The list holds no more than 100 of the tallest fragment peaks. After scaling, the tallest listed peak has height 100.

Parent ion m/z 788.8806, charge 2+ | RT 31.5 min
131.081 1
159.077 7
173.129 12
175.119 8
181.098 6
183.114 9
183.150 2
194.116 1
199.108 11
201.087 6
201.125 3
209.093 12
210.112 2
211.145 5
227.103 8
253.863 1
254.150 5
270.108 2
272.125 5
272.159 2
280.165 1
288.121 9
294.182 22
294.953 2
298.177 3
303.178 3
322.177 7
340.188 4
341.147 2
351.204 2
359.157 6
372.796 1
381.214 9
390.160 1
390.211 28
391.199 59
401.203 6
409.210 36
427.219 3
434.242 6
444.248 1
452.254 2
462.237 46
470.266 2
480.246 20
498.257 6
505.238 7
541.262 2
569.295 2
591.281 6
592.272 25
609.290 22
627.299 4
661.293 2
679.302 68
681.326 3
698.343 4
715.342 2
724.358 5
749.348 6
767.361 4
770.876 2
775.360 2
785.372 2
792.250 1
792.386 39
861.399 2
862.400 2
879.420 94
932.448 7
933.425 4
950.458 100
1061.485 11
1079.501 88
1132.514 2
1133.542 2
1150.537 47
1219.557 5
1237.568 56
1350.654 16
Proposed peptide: EPLSAEASLSSDSQR (0.99)
Elemental formula: C63H105N19O28
Error: +5.7 ppm
Intensity explained: 82%
Observed mass: 1575.747 Da
Fragment annotation:
m/z 175.119: y1
m/z 303.178: y2
m/z 390.211: y3
m/z 505.238: y4
m/z 592.272: y5
m/z 679.302: y6
m/z 792.386: y7
m/z 879.420: y8
m/z 950.458: y9
m/z 1079.501: y10
m/z 1150.537: y11
m/z 1237.568: y12
m/z 1350.654: y13
m/z 724.358: y14²⁺
m/z 227.103: b2
m/z 340.188: b3
m/z 427.219: b4
m/z 498.257: b5
m/z 627.299: b6
m/z 698.343: b7
m/z 785.372: b8
m/z 661.293: y6-H2O
m/z 775.360: y7-NH3
m/z 862.400: y8-NH3
m/z 932.448: y9-H2O
m/z 933.425: y9-NH3
m/z 1061.485: y10-H2O
m/z 1219.557: y12-H2O
m/z 209.093: b2-H2O
m/z 322.177: b3-H2O
m/z 409.210: b4-H2O
m/z 480.246: b5-H2O
m/z 609.290: b6-H2O
m/z 767.361: b8-H2O
m/z 199.108: a2
m/z 470.266: a5
m/z 131.081: internal SA-CO
m/z 159.077: internal SA
m/z 173.129: internal LS-CO
m/z 183.114: internal LS-H2O
m/z 183.150: internal PL-CO
m/z 201.087: internal AE
m/z 201.125: internal LS
m/z 211.145: internal PL
m/z 254.150: internal LSA-H2O
m/z 270.108: internal SAE-H2O
m/z 272.125: internal AEA
m/z 272.159: internal LSA
m/z 280.165: internal PLS-H2O
m/z 288.121: internal SAE
m/z 298.177: internal PLS
m/z 359.157: internal SAEA
m/z 401.203: internal LSAE
m/z 569.295: internal PLSAEA

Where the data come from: Organism(s): Homo sapiens. Precursors were fragmented using HCD.